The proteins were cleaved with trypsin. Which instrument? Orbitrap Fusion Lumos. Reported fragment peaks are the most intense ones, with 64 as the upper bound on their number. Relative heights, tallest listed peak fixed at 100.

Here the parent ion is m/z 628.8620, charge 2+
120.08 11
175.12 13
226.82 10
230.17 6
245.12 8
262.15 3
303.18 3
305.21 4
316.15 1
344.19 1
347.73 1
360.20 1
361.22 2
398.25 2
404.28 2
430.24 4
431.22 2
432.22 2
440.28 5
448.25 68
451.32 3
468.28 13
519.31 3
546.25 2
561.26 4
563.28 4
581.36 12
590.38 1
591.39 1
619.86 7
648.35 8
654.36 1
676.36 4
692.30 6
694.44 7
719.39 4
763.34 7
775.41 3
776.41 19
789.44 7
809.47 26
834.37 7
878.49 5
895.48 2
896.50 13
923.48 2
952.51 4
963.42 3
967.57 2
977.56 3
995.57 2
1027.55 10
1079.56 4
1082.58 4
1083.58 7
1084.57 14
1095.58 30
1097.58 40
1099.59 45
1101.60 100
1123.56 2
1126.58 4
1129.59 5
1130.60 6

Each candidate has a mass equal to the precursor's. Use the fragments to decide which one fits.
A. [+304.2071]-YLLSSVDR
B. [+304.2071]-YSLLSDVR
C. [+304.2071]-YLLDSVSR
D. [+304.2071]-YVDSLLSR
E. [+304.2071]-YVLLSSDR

C, namely [+304.2071]-YLLDSVSR. Series b and y, matched ions: 8 for A, 3 for B, 13 for C, 5 for D and 4 for E.

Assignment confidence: 99%
Fragment annotation:
448.25	y4
809.47	b4
175.12	y1
468.28	b1
896.50	b5
581.36	b2
245.12	y2-NH3
789.44	y7
694.44	b3
619.86	precursor-H2O²⁺
878.49	b5-H2O
440.28	a1
563.28	y5
430.24	y4-H2O
305.21	whole tag
676.36	y6
262.15	y2
977.56	b6-H2O
995.57	b6
967.57	a6
361.22	y3
431.22	y4-NH3
546.25	y5-NH3
316.15	int(LDS)
344.19	y3-NH3
Likely interfering peptide: [+304.2071]-VDEAGFEAAMEEQR (3+, m/z 629.30): y2 303.18, y3 432.22, b2 519.31, y4 561.26, b3 648.35, y5 692.30, b4 719.39, y6 763.34, b5 776.41, y7 834.37, b6 923.48, y8 963.42